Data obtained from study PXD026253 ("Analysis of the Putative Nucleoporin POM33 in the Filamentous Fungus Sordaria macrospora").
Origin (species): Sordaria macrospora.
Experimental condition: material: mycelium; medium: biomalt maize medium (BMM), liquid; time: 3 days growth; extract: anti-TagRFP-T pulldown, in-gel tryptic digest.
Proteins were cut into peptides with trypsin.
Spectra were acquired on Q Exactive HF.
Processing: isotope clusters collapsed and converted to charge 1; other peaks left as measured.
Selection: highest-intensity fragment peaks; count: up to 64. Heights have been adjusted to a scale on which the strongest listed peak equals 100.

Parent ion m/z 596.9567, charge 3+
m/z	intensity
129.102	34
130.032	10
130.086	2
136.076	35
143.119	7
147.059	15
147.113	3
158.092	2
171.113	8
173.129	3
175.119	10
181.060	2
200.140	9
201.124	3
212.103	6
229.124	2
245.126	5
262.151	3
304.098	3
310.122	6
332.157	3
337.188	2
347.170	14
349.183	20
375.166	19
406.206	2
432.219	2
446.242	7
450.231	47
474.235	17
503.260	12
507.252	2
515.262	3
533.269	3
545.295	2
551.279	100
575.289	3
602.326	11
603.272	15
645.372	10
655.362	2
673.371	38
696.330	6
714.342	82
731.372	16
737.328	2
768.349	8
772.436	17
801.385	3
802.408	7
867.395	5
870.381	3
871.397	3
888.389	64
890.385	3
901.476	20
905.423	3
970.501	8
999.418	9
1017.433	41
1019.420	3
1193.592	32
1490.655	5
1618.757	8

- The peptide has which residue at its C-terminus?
  R, arginine.

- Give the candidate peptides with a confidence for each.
  VAKPGGYVEC(pam)YTTSSR, highly likely

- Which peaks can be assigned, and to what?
  y1+ (175.119), y2+ (262.151), y3+ (349.183), y4+ (450.231), y5+ (551.279), y6+ (714.342), y7+ (888.389), y8+ (1017.433), y13+ (1490.655), y14+ (1618.757), b2+ (171.113), b7+ (673.371), b7++ (337.188), b8+ (772.436), b9+ (901.476), y1-NH3+ (158.092), y2-NH3+ (245.126), y3-NH3+ (332.157), y4-H2O+ (432.219), y5-H2O+ (533.269), y6-H2O+ (696.330), y7-H2O+ (870.381), y8-H2O+ (999.418), y13-NH3++ (737.328), b7-H2O+ (655.362), a2+ (143.119), a7+ (645.372), int AK (200.140), int PGG (212.103), int EC(pam) (304.098), int PGGY (375.166), int PGGYV (474.235), immonium Y (136.076)

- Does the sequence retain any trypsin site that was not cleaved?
  It has none.

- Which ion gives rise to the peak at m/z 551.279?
  Assignment for m/z 551.279: y5+, i.e. the last 5 residues (TTSSR), charge 1+.